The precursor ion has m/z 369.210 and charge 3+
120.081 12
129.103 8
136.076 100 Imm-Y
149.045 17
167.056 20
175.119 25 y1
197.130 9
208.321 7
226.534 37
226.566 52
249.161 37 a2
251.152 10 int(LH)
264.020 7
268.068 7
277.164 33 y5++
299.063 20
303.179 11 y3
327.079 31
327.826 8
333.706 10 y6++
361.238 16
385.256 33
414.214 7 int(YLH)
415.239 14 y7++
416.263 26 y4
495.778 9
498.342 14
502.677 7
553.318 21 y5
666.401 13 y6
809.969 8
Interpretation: YIYLHIGAR
P(correct): 99%
Elemental formula: C53H80N14O12; Calculated monoisotopic mass: 1104.6080 Da; Bonds covered: 6 of 8; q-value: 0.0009; Protein match: F-box domain-containing protein (FOMPIDRAFT_1025219, S8DUP3); Location: 395-403; Observed mass: 1104.608 Da

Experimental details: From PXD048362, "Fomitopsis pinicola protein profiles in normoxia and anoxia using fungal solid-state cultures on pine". The sample comes from Fomitopsis pinicola. Digestion enzyme: trypsin. Note that the instrument was Orbitrap Exploris 480.